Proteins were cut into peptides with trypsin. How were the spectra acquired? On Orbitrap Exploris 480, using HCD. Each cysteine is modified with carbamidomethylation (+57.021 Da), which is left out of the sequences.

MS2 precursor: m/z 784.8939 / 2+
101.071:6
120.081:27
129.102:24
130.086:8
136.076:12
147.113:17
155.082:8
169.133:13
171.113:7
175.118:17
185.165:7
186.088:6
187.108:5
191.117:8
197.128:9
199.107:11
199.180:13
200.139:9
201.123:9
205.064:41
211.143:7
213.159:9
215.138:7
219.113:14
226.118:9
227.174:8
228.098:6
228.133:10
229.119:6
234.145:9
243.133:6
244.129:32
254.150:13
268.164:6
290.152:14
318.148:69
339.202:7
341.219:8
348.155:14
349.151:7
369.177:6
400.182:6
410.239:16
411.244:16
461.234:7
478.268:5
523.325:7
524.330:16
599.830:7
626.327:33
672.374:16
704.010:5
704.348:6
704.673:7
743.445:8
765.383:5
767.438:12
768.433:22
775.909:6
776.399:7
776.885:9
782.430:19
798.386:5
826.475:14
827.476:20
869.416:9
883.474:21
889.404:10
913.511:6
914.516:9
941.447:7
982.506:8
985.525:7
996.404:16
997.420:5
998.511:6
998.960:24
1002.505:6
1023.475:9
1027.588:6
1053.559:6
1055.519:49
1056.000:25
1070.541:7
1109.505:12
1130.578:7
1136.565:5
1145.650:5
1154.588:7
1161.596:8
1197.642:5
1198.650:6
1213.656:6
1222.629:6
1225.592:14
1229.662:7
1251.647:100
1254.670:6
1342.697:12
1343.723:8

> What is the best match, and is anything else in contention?
M(ox)GLPVGDTPGLGPWR
Reliability: 0.99

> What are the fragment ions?
y1 at 175.118, b2 at 205.064, internal-GLG at 228.133, b3-CH4SO at 254.150, internal-GLP at 268.164, a3 at 290.152, b3 at 318.148, internal-PVGD at 369.177, y12++ at 626.327, y7 at 782.430, y8 at 883.474, b10 at 941.447, y9 at 998.511, y10 at 1055.519, y11 at 1154.588, y12 at 1251.647

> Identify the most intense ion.
mz=1251.647; ion=y12; description=the last 12 residues (PVGDTPGLGPWR), charge 1+

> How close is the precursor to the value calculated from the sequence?
A theoretical m/z of 784.8981 puts the error at -5.4 ppm.